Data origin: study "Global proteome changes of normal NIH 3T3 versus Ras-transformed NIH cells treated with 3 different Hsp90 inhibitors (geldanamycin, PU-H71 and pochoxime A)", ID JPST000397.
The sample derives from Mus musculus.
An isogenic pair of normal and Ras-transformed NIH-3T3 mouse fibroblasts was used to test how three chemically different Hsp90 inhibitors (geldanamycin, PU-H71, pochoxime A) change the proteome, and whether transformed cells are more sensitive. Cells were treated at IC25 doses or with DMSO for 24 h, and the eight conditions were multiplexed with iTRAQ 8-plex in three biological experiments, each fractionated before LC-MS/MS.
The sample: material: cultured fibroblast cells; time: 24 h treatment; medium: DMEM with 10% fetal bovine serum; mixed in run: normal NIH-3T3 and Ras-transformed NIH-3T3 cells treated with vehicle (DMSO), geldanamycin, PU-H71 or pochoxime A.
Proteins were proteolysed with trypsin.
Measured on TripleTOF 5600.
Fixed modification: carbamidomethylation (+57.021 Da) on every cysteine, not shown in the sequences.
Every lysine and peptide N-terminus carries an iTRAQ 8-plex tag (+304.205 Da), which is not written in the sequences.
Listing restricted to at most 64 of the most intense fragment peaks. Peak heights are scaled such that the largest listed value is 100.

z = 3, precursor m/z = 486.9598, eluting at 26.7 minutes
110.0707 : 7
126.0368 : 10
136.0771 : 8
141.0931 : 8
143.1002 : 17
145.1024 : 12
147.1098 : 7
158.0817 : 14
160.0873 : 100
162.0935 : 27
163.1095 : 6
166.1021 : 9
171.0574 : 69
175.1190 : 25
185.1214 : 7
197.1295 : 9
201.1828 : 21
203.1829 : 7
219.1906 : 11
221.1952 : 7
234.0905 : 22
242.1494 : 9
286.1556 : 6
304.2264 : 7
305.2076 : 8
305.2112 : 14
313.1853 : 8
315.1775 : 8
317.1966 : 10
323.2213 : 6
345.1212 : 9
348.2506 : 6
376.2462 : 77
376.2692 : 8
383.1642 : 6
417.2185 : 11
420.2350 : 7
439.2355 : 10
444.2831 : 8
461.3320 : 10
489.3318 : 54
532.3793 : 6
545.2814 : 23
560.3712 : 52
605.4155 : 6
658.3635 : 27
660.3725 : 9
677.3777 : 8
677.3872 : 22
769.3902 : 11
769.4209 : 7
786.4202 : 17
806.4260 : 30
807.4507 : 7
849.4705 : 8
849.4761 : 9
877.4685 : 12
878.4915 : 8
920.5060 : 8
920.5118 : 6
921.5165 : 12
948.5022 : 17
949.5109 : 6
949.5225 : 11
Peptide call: ALALQLQNQR (99%)
PTMs: only the fixed ones
Molecular formula: C56[13C]7H111N20[15N]O18
Backbone bonds with an ion: 8 of 9
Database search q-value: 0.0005
Taxon: Mus musculus
Assignments: 175.1190 is y1+ | 417.2185 is y3+ | 545.2814 is y4+ | 658.3635 is y5+ | 786.4202 is y6+ | 376.2462 is b1+ | 489.3318 is b2+ | 560.3712 is b3+ | 286.1556 is y2-NH3+ | 769.3902 is y6-NH3+ | 348.2506 is a1+ | 461.3320 is a2+ | 532.3793 is a3+ | 313.1853 is int(ALQ) | 305.2112 is cleaved tag